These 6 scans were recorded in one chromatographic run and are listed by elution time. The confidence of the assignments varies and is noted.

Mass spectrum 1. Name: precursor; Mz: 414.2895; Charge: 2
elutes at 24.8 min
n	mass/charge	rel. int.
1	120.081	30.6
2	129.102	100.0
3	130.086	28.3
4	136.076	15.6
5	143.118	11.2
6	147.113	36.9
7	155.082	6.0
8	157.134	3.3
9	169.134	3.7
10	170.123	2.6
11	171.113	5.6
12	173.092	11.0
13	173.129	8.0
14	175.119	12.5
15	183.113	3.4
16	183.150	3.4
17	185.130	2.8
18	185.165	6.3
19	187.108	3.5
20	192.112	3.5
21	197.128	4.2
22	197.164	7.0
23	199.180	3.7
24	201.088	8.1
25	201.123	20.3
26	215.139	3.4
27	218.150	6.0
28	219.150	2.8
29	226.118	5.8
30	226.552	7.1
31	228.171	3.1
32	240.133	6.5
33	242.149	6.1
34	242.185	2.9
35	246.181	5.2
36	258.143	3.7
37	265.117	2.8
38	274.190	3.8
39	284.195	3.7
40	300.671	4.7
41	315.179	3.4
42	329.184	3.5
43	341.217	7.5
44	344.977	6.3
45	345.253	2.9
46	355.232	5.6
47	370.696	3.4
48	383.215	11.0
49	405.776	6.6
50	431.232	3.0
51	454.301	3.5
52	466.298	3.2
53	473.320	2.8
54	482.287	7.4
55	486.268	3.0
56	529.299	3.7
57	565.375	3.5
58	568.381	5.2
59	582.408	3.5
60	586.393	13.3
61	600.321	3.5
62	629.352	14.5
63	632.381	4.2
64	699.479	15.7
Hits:
- KLLQVVK | favoured, 80%
Explained peaks:
147.113 → y1
246.181 → y2
345.253 → y3
586.393 → y5
699.479 → y6
242.185 → b2
582.408 → b5
129.102 → y1-H2O
130.086 → y1-NH3
228.171 → y2-H2O
466.298 → b4-NH3
565.375 → b5-NH3
405.776 → precursor-NH3^2
341.217 → internal LQV
355.232 → internal LLQ
454.301 → internal LLQV

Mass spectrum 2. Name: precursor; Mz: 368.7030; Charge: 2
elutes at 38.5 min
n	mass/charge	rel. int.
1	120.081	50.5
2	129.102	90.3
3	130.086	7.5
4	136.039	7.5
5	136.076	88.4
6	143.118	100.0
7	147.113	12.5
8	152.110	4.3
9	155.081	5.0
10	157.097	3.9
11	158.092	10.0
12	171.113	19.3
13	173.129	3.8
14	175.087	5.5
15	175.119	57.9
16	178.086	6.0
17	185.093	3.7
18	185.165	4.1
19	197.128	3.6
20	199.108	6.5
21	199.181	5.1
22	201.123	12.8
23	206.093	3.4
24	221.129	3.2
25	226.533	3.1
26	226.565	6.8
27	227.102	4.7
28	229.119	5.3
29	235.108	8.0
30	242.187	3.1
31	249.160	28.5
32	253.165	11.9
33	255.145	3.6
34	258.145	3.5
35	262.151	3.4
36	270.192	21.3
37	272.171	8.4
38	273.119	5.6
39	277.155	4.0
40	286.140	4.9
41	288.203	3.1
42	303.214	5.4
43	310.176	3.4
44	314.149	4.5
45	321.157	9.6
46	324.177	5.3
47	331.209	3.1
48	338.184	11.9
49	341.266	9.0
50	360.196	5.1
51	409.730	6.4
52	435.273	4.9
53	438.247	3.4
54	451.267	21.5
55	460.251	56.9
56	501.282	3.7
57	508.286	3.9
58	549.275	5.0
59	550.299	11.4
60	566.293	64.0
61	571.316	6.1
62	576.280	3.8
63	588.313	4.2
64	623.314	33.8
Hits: no reliable match

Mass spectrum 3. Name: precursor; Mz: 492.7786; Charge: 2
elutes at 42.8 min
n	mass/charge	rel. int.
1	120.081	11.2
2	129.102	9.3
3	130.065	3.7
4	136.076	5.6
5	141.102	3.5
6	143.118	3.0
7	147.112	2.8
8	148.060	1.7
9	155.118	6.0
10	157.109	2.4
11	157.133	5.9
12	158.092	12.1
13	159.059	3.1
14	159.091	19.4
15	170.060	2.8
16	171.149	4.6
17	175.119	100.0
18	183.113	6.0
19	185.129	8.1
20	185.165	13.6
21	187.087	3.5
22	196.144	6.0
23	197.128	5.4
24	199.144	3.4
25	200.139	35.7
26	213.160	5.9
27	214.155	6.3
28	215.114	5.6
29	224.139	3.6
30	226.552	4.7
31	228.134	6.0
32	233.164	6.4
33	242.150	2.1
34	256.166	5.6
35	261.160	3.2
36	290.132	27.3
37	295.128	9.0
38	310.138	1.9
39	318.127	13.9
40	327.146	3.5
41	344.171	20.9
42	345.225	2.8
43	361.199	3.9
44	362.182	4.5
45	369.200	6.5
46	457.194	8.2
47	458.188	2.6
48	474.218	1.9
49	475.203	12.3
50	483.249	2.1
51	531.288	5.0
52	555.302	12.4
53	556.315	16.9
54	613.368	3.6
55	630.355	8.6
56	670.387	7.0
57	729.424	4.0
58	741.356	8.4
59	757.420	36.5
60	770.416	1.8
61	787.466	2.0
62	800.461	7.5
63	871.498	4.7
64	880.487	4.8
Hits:
- NISGPILDR | uncertain, 50%
Explained peaks:
175.119 → y1
613.368 → y5
670.387 → y6
757.420 → y7
228.134 → b2
157.109 → y1-H2O
158.092 → y1-NH3
200.139 → a2
Probably co-isolated: IAAVVADVAR/2 at m/z 492.80, with b2 185.129, b3 256.166, y3 345.225, y5 531.288, y6 630.355, y7 729.424, y8 800.461, y9 871.498

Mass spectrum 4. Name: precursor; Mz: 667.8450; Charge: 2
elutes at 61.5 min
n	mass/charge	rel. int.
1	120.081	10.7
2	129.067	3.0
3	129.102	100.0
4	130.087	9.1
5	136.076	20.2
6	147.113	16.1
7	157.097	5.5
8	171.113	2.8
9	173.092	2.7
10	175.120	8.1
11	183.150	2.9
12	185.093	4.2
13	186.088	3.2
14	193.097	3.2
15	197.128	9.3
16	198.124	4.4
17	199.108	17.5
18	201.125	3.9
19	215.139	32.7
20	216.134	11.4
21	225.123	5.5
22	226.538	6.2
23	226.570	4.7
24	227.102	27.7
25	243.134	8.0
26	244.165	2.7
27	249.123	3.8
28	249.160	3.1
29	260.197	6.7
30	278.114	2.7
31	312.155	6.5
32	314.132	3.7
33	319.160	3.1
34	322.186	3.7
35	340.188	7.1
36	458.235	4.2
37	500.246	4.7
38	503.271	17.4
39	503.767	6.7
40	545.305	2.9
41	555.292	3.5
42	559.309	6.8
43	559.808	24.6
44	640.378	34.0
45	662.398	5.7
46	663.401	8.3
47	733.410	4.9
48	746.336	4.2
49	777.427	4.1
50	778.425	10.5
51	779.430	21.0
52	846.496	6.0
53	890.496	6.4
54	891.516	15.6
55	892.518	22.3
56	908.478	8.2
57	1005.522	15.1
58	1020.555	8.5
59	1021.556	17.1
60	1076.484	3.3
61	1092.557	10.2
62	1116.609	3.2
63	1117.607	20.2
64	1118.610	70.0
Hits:
- EISPELYNEIK | probable, 95%
Monoisotopic mass: 1333.6765 Da
Stretches of unproven order: E1-I2, L6-E9
Explained peaks:
147.113 → y1
260.197 → y2
779.430 → y6
908.478 → y7
1005.522 → y8
503.271 → y8^2
1092.557 → y9
243.134 → b2
129.102 → y1-H2O
130.087 → y1-NH3
225.123 → b2-H2O
312.155 → b3-H2O
215.139 → a2
314.132 → internal SPE
340.188 → internal PEL
746.336 → internal PELYNE
136.076 → imm(Y)

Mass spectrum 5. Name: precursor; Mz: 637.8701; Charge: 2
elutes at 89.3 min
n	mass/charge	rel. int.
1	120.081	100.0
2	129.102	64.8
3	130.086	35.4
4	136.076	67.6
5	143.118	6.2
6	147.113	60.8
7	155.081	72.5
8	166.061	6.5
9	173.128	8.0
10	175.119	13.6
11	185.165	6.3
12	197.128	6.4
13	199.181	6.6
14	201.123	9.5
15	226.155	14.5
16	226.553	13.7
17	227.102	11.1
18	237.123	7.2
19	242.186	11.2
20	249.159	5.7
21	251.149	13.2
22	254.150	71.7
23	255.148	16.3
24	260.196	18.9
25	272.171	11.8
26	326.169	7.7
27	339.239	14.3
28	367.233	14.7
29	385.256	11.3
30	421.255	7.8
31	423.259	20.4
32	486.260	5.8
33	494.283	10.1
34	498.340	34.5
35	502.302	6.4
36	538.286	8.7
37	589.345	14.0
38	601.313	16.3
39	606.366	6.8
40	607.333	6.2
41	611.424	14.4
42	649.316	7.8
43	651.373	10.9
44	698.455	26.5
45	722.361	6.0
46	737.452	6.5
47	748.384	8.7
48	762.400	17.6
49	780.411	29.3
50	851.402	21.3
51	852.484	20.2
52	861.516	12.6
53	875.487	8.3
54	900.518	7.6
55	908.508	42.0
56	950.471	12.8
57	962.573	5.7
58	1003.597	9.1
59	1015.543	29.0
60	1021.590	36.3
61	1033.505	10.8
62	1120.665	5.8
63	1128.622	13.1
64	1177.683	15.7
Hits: none found
A peptide near this m/z would explain some peaks: AVLHWDEVTYSIIIPR/3 at m/z 638.02, with y1 175.119, y2 272.171, y3 385.256, b4 421.255, y4 498.340, b5 607.333, y5 611.424, y6 698.455, b6 722.361, b7 851.402, y7 861.516, b8 950.471, y8 962.573

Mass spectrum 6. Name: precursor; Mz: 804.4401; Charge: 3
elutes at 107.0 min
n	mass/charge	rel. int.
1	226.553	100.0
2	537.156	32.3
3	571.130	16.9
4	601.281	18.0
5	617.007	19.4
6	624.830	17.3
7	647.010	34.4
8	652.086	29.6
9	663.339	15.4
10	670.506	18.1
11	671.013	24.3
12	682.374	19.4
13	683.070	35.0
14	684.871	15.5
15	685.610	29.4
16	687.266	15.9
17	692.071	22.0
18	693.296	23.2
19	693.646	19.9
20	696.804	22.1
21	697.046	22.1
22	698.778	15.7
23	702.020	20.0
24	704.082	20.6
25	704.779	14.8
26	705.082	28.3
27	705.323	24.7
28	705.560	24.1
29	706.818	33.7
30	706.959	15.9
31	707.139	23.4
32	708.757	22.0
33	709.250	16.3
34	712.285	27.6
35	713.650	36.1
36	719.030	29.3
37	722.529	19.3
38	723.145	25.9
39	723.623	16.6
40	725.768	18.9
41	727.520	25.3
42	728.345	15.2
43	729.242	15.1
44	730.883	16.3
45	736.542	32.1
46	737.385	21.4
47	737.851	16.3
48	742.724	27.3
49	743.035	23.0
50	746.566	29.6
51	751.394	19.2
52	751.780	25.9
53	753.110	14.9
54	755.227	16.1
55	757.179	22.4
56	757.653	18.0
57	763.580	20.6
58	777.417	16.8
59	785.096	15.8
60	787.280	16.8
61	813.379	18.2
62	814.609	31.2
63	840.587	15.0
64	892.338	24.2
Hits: unknown

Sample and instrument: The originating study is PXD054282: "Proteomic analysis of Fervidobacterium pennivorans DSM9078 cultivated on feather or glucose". Sampled organism(s): Fervidobacterium pennivorans DSM 9078. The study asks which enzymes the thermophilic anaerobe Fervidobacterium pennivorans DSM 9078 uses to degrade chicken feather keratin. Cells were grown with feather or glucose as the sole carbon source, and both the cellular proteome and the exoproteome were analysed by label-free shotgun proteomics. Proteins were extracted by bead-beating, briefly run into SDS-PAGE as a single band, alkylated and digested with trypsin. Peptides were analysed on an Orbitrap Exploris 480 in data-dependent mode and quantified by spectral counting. Digestion protease: trypsin. Note that the instrument was Orbitrap Exploris 480.